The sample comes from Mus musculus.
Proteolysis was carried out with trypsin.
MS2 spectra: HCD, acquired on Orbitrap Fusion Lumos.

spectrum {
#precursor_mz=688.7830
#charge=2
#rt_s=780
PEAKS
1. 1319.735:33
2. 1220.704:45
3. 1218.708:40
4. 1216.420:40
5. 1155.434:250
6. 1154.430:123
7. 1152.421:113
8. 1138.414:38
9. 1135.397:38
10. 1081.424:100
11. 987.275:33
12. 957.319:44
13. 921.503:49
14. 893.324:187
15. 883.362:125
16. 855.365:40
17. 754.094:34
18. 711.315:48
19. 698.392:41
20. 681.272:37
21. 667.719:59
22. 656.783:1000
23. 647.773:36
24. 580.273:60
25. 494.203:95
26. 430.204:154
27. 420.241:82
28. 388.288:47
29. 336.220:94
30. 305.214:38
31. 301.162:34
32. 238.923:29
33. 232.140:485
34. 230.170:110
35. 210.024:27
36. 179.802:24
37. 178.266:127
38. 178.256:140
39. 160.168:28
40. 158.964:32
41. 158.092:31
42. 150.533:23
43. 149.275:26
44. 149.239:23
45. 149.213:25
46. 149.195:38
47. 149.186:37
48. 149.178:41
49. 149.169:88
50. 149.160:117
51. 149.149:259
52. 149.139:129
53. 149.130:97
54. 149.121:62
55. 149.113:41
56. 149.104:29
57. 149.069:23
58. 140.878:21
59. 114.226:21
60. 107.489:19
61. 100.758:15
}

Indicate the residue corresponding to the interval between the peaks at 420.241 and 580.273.
The observed gap, 160.032, agrees with the residue mass of cysteine (C) with carbamidomethylation, 160.031.

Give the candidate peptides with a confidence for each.
(+304.21)-DC(+57.02)MGDM(+15.99)DGR [0.99]

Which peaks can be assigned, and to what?
232.140  y2
494.203  y4
957.319  y8
420.241  b1
580.273  b2
711.315  b3
883.362  b5
158.092  y1-NH3
430.204  y4-CH4SO
893.324  y8-CH4SO
1081.424  b7-CH4SO
855.365  a5
656.783  parent-CH4SO++
305.214  whole tag

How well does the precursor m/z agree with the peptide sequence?
Theoretical m/z 688.7818; mass error +1.7 ppm.